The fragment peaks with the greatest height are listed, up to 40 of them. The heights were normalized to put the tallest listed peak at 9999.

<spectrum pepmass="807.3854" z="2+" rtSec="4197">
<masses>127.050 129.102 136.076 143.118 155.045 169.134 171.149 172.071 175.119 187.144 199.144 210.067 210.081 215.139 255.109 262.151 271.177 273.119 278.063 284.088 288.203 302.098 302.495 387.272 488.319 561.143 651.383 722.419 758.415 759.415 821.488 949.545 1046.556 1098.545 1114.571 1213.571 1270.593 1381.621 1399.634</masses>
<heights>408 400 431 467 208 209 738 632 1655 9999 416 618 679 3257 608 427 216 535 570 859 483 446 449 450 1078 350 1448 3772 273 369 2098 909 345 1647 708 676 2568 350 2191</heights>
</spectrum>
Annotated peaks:
187.144 → a(2)
722.419 → y(6)
215.139 → b(2)
1270.593 → y(11)
1399.634 → y(12)
821.488 → y(7)
175.119 → y(1)
1098.545 → y(9)
651.383 → y(5)
488.319 → y(4)
949.545 → y(8)
284.088 → int(EGD-H2O)
1213.571 → y(10)
278.063 → int(C(+45.99)Q)
288.203 → y(2)
387.272 → y(3)
302.098 → int(EGD)
136.076 → imm. Y
1381.621 → y(12)-H2O
271.177 → y(2)-NH3
Suggested sequence: TLEGDC(+45.99)QVAYTVIR
Chance of being right: 99%
Competing matches: -
Formula: C68H112N18O23S2; Matched intensity: 80%; Bonds covered: 12 of 13; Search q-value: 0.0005; Precursor neutral mass: 1612.756 Da; Order not shown by the fragments: T1-L2

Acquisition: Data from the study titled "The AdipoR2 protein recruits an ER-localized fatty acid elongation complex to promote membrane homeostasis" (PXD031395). Species listed for the study: Caenorhabditis elegans and Homo sapiens. Sample conditions: material: whole worms; genotype: HA::PAQR-2 (endogenous tag); extract: anti-HA immunoprecipitate; method: Q Exactive HF, HCD. The sample was digested using trypsin. The method of fragmentation was HCD.